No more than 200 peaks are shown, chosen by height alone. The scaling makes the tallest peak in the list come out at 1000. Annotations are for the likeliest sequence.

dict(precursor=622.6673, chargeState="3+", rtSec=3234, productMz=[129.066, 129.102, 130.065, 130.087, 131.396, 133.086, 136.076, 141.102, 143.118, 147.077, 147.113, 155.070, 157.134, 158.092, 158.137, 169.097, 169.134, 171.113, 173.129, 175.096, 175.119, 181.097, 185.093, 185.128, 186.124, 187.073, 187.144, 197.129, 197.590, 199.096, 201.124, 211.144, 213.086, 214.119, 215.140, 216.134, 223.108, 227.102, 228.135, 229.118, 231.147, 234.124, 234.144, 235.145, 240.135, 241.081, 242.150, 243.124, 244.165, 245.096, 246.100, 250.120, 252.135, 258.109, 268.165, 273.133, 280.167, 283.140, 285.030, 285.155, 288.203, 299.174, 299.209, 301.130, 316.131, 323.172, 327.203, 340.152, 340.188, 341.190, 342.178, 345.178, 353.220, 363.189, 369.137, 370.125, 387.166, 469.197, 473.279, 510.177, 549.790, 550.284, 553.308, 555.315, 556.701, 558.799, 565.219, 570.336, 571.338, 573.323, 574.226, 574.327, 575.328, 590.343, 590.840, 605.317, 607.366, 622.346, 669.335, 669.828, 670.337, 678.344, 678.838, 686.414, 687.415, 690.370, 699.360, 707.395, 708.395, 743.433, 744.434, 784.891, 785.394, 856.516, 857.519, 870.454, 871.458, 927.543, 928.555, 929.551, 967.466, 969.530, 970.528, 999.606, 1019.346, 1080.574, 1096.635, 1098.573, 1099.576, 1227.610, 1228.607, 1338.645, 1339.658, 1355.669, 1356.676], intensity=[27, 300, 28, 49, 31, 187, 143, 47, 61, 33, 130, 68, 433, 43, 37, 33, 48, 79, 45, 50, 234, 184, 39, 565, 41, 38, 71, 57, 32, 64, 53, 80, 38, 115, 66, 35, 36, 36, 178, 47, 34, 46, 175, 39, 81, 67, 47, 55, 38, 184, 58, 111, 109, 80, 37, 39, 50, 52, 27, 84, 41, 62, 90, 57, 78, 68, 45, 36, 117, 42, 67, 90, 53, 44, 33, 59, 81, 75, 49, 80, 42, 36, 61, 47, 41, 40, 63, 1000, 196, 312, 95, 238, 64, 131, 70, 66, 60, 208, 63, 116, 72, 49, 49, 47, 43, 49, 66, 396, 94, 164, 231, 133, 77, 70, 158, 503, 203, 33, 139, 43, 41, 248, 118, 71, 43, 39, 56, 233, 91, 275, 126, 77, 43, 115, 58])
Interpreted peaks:
175.12 y1
288.20 y2
473.28 y4
570.34 y5
707.40 y6
870.45 y7
969.53 y8
1098.57 y9
549.79 y9^2+
1227.61 y10
1355.67 y11
678.34 y11^2+
784.89 y14^2+
185.13 b2
158.09 y1-NH3
553.31 y5-NH3
690.37 y6-NH3
1080.57 y9-H2O
1338.65 y11-NH3
669.34 y11-H2O^2+
669.83 y11-NH3^2+
157.13 a2
143.12 internal IG-CO
171.11 internal IG
201.12 internal EV-CO
214.12 internal GGV
228.14 internal VQ
229.12 internal EV
242.15 internal AIG
258.11 internal QE
273.13 internal YH-CO
283.14 internal PNA
285.16 internal GVQ
301.13 internal YH
327.20 internal IGGV
342.18 internal GGVQ
136.08 immonium Y
158.14 a2 13C
571.34 y5 13C
708.40 y6 13C
785.39 y14^2+ 13C
871.46 y7 13C
970.53 y8 13C
1099.58 y9 13C
1228.61 y10 13C
1339.66 y11-NH3 13C
1356.68 y11 13C
Suggested sequence: IAIGGVQEEVYHPNALR (near certain)
Mods: none
Chemical formula: C83H132N24O25
Monoisotopic mass: 1864.9795 Da
Matched intensity: 51%
Backbone bonds with an ion: 12 of 16
Protein match: Aquaporin TIP1-2 (TIP1-2, Q41963)
Protein's organism: Arabidopsis thaliana
Residues the ladder does not order: I1-A2, G4-V6, N14-A15

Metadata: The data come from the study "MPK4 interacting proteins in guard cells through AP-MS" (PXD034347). The sample was sourced from Arabidopsis thaliana. The sample: treatment: bait: anti-FLAG immunoprecipitation; extract: anti-FLAG immunoprecipitate. Peptides were produced with trypsin as the protease. Spectra were recorded on Q Exactive using HCD fragmentation.